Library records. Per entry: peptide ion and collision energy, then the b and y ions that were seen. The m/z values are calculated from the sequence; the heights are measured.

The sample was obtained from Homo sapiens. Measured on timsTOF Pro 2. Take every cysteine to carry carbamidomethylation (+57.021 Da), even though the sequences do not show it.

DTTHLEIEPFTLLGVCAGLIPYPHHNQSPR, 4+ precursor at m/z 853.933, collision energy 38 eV
568.273	62	b5
568.273	92	y9++
642.809	100	b11++
758.394	97	y13++
784.404	10	b14++
873.928	93	y15++
939.442	55	b8
951.973	57	y17++
972.476	69	y8
1065.057	82	y19++
1232.592	81	y10
1284.611	52	b11
1345.676	54	y11

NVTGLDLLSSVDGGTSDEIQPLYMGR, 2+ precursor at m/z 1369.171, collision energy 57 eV
363.181	76	y3
372.188	24	b4
526.244	52	y4
600.299	53	b6
639.328	27	y5
713.383	44	b7
736.381	100	y6
826.467	18	b8
864.440	37	y7
913.499	24	b9
977.524	42	y8
1214.626	32	b12
1221.593	26	y10
1308.625	4	y11
1409.673	29	y12
1638.743	45	y15

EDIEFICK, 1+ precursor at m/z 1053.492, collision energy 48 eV
307.143	97	y2
420.228	82	y3
487.203	85	b4
567.296	100	y4
634.272	91	b5
696.339	74	y5
747.356	53	b6
809.423	85	y6